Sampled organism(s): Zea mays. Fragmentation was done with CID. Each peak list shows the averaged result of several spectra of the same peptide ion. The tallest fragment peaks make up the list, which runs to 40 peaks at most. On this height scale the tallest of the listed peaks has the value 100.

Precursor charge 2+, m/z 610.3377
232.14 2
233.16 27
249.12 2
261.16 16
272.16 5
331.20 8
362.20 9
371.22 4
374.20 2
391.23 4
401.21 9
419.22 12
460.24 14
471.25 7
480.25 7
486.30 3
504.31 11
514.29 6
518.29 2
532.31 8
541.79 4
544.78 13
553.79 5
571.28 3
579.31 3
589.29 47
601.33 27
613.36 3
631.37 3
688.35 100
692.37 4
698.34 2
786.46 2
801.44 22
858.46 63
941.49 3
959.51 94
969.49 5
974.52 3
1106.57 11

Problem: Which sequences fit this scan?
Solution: LFTGIVEEVGR - 99%

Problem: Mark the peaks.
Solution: y6 at 688.35, y9 at 959.51, y8 at 858.46, y5 at 589.29, p-H2O^2 at 601.33, a2 at 233.16, y7 at 801.44, b2 at 261.16, y4 at 460.24, y10-H2O^2 at 544.78, b4 at 419.22, y10 at 1106.57, a5 at 504.31, b3 at 362.20, y3 at 331.20, b5 at 532.31, y9^2 at 480.25, y9-H2O^2 at 471.25, b5-H2O at 514.29, int(TGI) at 272.16, y10^2 at 553.79, a4 at 391.23, int(TGIV) at 371.22, b6 at 631.37, y9-H2O at 941.49, y5-H2O at 571.28, b6-H2O at 613.36, y2 at 232.14, int(FT) at 249.12

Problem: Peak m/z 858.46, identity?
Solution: m/z 858.46 represents y8, namely the last 8 residues (GIVEEVGR), charge 1+.

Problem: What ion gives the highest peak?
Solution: The signal at m/z 688.35 corresponds to y6, namely the last 6 residues (VEEVGR), charge 1+.

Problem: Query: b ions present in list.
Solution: b2, b3, b4, b5 and b6.